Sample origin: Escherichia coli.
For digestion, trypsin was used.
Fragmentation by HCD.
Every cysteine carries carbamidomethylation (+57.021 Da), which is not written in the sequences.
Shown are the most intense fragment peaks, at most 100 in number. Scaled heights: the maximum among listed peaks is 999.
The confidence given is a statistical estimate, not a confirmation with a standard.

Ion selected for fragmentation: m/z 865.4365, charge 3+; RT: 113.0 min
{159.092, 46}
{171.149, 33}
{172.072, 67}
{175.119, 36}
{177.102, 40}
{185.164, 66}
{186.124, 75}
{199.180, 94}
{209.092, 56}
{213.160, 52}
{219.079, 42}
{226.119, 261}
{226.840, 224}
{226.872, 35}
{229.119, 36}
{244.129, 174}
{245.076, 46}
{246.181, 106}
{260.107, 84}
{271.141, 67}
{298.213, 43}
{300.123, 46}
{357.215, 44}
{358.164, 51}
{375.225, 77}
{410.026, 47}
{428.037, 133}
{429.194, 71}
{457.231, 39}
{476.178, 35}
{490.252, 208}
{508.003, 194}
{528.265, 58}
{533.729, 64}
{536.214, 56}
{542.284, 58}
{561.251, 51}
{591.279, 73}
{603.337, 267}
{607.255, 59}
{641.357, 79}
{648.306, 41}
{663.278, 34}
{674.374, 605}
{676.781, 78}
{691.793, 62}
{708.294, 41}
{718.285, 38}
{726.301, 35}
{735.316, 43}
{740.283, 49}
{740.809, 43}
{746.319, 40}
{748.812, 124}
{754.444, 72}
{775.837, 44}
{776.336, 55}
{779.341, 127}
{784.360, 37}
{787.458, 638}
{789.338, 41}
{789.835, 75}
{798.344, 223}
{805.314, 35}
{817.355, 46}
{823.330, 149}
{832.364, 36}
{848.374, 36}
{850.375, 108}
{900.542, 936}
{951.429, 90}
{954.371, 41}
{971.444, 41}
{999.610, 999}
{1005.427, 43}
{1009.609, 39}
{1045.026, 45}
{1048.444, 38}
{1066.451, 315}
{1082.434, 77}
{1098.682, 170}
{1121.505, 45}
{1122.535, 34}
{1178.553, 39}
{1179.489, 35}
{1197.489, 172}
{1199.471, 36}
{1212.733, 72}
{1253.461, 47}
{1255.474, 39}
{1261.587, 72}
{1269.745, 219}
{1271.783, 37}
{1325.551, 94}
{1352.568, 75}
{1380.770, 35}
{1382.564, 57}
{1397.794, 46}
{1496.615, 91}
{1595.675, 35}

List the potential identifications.
DKPSYGMATDMQGNVVLLALDEVK (0.99)

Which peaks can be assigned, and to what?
{"int GN": 172.072, "int VL-CO": 185.164, "int VL": 213.160, "b2-H2O": 226.119, "int LD": 229.119, "b2": 244.129, "int DE": 245.076, "y2": 246.181, "int MQ": 260.107, "int GNV": 271.141, "int LLA": 298.213, "y3-H2O": 357.215, "int LDE": 358.164, "y3": 375.225, "int LDEV": 457.231, "y4": 490.252, "b10++": 533.729, "b5": 591.279, "y5": 603.337, "int PSYGMA": 607.255, "b6": 648.306, "b12++": 663.278, "y6": 674.374, "b13++": 691.793, "b14++": 748.812, "b7": 779.341, "y7": 787.458, "b15-H2O++": 789.338, "b15-NH3++": 789.835, "b15++": 798.344, "b8-H2O": 832.364, "b8": 850.375, "y8": 900.542, "b9": 951.429, "y9": 999.610, "b10-H2O": 1048.444, "b10": 1066.451, "y10": 1098.682, "b11-H2O": 1179.489, "b11": 1197.489, "y11": 1212.733, "y12": 1269.745, "b12": 1325.551, "y13-NH3": 1380.770, "b13": 1382.564, "y13": 1397.794, "b14": 1496.615, "b15": 1595.675}